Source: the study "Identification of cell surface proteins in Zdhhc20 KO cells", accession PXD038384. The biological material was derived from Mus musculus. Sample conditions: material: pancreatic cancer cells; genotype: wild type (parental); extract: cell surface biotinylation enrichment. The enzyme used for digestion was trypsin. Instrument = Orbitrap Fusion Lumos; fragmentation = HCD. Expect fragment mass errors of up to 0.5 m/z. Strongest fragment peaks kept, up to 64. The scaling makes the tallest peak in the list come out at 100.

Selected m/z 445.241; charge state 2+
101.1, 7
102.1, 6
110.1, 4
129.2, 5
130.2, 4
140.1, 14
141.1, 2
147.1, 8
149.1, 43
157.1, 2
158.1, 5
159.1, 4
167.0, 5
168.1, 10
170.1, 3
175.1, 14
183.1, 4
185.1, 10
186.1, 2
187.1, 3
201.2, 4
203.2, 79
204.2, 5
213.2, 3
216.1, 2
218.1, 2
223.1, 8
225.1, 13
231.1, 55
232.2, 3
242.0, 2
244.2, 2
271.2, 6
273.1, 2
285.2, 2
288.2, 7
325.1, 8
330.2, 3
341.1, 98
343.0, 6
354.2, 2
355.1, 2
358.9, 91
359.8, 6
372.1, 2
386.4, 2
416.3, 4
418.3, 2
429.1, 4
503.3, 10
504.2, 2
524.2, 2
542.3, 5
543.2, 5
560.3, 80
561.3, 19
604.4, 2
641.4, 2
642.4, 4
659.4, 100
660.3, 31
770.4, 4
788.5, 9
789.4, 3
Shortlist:
1. TEVGSQLR | 0.99
Mods: none | Cleavages seen: 7 of 7 | Protein match: Vascular cell adhesion protein 1 (Vcam1, P29533) | Position in protein: 672-679 | Residues whose order the peaks leave open: none
Assignments:
101.1, 7 (?)
102.1, 6 (?)
110.1, 4 (?)
129.2, 5 (?)
130.2, 4 (?)
140.1, 14 (?)
141.1, 2 (?)
147.1, 8 (?)
149.1, 43 (?)
157.1, 2 (y1-H2O)
158.1, 5 (y1-NH3)
159.1, 4 (?)
167.0, 5 (?)
168.1, 10 (?)
170.1, 3 (?)
175.1, 14 (y1)
183.1, 4 (?)
185.1, 10 (?)
186.1, 2 (?)
187.1, 3 (?)
201.2, 4 (?)
203.2, 79 (a2)
204.2, 5 (?)
213.2, 3 (b2-H2O)
216.1, 2 (?)
218.1, 2 (?)
223.1, 8 (?)
225.1, 13 (?)
231.1, 55 (b2)
232.2, 3 (?)
242.0, 2 (?)
244.2, 2 (?)
271.2, 6 (y2-NH3)
273.1, 2 (?)
285.2, 2 (?)
288.2, 7 (y2)
325.1, 8 (?)
330.2, 3 (b3)
341.1, 98 (?)
343.0, 6 (?)
354.2, 2 (?)
355.1, 2 (?)
358.9, 91 (?)
359.8, 6 (?)
372.1, 2 (?)
386.4, 2 (?)
416.3, 4 (y3)
418.3, 2 (?)
429.1, 4 (?)
503.3, 10 (y4)
504.2, 2 (y4 13C)
524.2, 2 (?)
542.3, 5 (y5-H2O)
543.2, 5 (?)
560.3, 80 (y5)
561.3, 19 (y5 13C)
604.4, 2 (?)
641.4, 2 (y6-H2O)
642.4, 4 (y6-NH3)
659.4, 100 (y6)
660.3, 31 (y6 13C)
770.4, 4 (y7-H2O)
788.5, 9 (y7)
789.4, 3 (y7 13C)